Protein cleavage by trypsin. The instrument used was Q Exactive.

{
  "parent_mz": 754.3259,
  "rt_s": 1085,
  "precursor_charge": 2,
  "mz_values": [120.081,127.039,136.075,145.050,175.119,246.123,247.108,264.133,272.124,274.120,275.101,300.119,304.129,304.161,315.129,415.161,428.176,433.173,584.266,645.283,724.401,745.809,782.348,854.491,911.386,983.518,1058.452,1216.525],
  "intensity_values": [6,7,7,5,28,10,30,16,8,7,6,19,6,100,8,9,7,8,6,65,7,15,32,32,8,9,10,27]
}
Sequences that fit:
* QYGTFEHPEDER: very strong
Theoretical neutral mass: 1506.6375 Da
Share of listed intensity explained: 67%
Neutral mass: 1506.637 Da
Order taken from the database: Q1-Y2, G3-T4, P8-D10
What each peak is:
| m/z | ion |
|---|---|
| 120.081 | immonium F |
| 136.075 | immonium Y |
| 175.119 | y1 |
| 264.133 | a2 |
| 274.120 | b2-H2O |
| 275.101 | b2-NH3 |
| 304.161 | y2 |
| 433.173 | b4-NH3 |
| 645.283 | y5 |
| 745.809 | precursor-NH3^2 |
| 782.348 | y6 |
| 911.386 | y7 |
| 1058.452 | y8 |
| 1216.525 | y10 |